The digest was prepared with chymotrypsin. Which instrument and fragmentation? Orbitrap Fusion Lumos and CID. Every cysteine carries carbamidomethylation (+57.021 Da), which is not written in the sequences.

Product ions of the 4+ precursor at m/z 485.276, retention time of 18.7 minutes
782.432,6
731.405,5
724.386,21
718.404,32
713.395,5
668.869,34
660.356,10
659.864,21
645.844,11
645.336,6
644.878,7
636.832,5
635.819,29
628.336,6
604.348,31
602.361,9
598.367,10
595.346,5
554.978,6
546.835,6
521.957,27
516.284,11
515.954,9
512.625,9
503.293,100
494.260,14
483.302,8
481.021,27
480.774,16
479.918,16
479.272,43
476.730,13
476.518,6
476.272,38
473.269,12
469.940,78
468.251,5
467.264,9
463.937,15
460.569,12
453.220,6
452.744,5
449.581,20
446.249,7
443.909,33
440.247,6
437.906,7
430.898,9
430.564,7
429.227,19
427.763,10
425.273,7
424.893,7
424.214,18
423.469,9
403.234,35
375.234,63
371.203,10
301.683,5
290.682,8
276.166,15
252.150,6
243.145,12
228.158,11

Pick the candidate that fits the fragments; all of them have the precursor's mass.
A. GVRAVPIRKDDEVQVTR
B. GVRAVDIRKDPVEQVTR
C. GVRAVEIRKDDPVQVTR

Answer: A (GVRAVPIRKDDEVQVTR).

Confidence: almost certain
Fragment annotation: {"y4-H2O 2+": 243.145, "y4 2+": 252.150, "y2": 276.166, "b6 2+": 290.682, "y5 2+": 301.683, "y3": 375.234, "b11 3+": 403.234, "b8 2+": 425.273, "b12 3+": 446.249, "b13 3+": 479.272, "precursor-H2O 4+": 480.774, "precursor-NH3 4+": 481.021, "b5": 483.302, "y4": 503.293, "b14 3+": 521.957, "b10 2+": 546.835, "b15 3+": 554.978, "b11-H2O 2+": 595.346, "y5": 602.361, "b11 2+": 604.348, "b12-H2O 2+": 659.864, "b12-NH3 2+": 660.356, "b12 2+": 668.869, "y6-H2O": 713.395, "b13 2+": 718.404, "y6": 731.405, "b14 2+": 782.432}